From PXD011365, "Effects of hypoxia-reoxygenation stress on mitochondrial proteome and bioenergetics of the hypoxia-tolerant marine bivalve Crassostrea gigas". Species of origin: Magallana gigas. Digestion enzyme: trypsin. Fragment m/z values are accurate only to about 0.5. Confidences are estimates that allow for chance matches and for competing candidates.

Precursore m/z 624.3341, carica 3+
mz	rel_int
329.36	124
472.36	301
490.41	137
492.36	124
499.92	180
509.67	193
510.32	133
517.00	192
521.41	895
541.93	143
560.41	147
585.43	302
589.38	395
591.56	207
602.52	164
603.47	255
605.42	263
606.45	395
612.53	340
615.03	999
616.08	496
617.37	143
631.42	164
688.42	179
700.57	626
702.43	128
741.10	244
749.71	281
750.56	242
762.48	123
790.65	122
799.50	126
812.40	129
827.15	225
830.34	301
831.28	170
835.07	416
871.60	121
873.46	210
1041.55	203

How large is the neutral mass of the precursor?
That works out to 1869.980 Da: (m/z − 1.00728) × 3.

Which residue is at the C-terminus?
K, lysine.

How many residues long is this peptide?
Residues: 18.

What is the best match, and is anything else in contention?
TTAVVTEQPAGQVQLNSK [confident]

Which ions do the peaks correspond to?
y10(2+): 521.41
y13(2+): 700.57
y16(2+): 835.07
y5: 589.38
y11(2+): 585.43
b8: 830.34
b5: 472.36
y8: 873.46
y10: 1041.55
b10(2+): 499.92
y6: 688.42
b8 isotope: 831.28
b8-18: 812.40
b7: 702.43
y15(2+) or y7-17: 799.50
b15(2+): 762.48